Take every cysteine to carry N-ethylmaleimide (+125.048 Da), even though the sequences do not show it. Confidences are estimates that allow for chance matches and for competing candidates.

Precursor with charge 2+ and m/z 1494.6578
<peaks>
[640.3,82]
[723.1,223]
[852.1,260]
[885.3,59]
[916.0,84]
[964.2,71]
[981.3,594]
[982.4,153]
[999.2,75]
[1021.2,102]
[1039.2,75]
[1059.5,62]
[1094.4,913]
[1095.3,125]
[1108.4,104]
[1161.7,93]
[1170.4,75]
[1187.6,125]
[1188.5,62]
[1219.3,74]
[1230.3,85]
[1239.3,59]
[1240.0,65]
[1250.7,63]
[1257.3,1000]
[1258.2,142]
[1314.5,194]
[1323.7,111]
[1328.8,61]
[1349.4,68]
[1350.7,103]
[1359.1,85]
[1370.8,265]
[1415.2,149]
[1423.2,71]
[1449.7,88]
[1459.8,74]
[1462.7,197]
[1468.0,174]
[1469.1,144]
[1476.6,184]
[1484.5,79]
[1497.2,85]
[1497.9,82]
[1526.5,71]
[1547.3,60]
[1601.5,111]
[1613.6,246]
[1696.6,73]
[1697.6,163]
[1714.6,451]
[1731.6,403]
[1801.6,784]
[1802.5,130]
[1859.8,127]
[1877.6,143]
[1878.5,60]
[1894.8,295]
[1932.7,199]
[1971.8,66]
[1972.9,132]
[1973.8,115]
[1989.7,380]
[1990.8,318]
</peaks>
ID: SAIANAENNNGMSTENLYIEECYANK, 99%
Modified residues: only the fixed ones; Formula: C124H190N34O48S2; Calculated monoisotopic mass: 2987.2913 Da; Precursor error: +3.3 ppm; Matched intensity: 72%; Bonds covered: 14 of 25; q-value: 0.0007; Neutral mass: 2987.301 Da; Stretches of unproven order: S1-I3, N5-N9, N16-L17, C22-K26
Ion assignments:
* 640.3 = b7-NH3
* 723.1 = y5
* 852.1 = y6
* 885.3 = b9
* 964.2 = y7-NH3
* 981.3 = y7
* 999.2 = b10
* 1039.2 = b11-NH3
* 1094.4 = y8
* 1095.3 = y8 M+1
* 1170.4 = b12-NH3
* 1187.6 = b12
* 1188.5 = b12 M+1
* 1239.3 = y9-H2O
* 1257.3 = y9
* 1258.2 = y9 M+1
* 1314.5 = y22-H2O²⁺
* 1323.7 = y22²⁺
* 1359.1 = y23²⁺
* 1484.5 = y11
* 1601.5 = b16-NH3
* 1613.6 = y12
* 1696.6 = y13-H2O
* 1697.6 = y13-NH3
* 1714.6 = y13
* 1731.6 = b17
* 1801.6 = y14
* 1802.5 = y14 M+1
* 1877.6 = b18-NH3
* 1878.5 = b18-NH3 M+1
* 1894.8 = b18
* 1932.7 = y15
* 1971.8 = y16-H2O
* 1989.7 = y16
* 1990.8 = y16 M+1

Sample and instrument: Proteins were subjected to digestion with trypsin. Fragmentation by CID; spectra measured on Orbitrap Fusion Lumos. MS2 resolution: low (0.5 m/z tolerance).